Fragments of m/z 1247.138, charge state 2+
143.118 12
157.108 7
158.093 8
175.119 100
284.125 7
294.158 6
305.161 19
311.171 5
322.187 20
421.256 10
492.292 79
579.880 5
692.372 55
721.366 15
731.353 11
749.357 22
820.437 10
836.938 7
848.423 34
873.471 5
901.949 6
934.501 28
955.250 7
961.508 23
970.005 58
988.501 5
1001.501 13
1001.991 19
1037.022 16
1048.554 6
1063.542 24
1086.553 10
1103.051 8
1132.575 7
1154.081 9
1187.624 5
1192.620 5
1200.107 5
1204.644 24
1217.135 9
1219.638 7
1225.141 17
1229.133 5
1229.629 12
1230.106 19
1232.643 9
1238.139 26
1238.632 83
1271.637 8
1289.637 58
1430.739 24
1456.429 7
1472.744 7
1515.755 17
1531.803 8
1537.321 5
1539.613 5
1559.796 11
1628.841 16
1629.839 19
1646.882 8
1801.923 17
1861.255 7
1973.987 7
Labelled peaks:
m/z 175.12: y1
m/z 1238.63: parent-NH3²⁺
m/z 492.29: y4
m/z 1289.64: y11
m/z 970.01: y17²⁺
m/z 692.37: y6
m/z 848.42: b9
m/z 934.50: y8
m/z 1238.14: parent-H2O²⁺
m/z 1063.54: y9
m/z 1430.74: b14
m/z 1204.64: b12
m/z 961.51: b10
m/z 749.36: b8
m/z 322.19: y2
m/z 1629.84: y14-NH3 M+1
m/z 305.16: y2-NH3
m/z 1801.92: b17
m/z 1515.76: y13-NH3
m/z 1037.02: b20²⁺
m/z 1628.84: y14-NH3
m/z 721.37: a8
m/z 1001.50: b19²⁺
m/z 143.12: a2
m/z 731.35: b8-H2O
m/z 1086.55: b21²⁺
m/z 820.44: a9
m/z 421.26: y3
m/z 1271.64: y11-H2O
m/z 158.09: y1-NH3
m/z 1103.05: y20-NH3²⁺
m/z 836.94: b16²⁺
m/z 157.11: y1-H2O
m/z 284.13: GPE internal
m/z 294.16: GHV internal
m/z 1187.62: b12-NH3
m/z 311.17: b4-H2O
Top hit: GITGPEGHVLSRPEELEAEAVFR - high, 99%
Mods: none
Elemental formula: C109H173N31O36
Theoretical neutral mass: 2492.2660 Da
Share of listed intensity explained: 80%
Bond coverage: 13 of 22
Order not fixed by the main ion series: G1-E6, G7-H8, S11-R12, P13-E14, A18-E19

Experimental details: The analysed material came from Homo sapiens. The sample: clinical group: histologically normal; time: fetal; material: brain; extract: basic reversed-phase peptide fractionation; method: basic reversed-phase fractionation, LTQ Orbitrap Elite; fraction: 05. Fragmentation mode: HCD.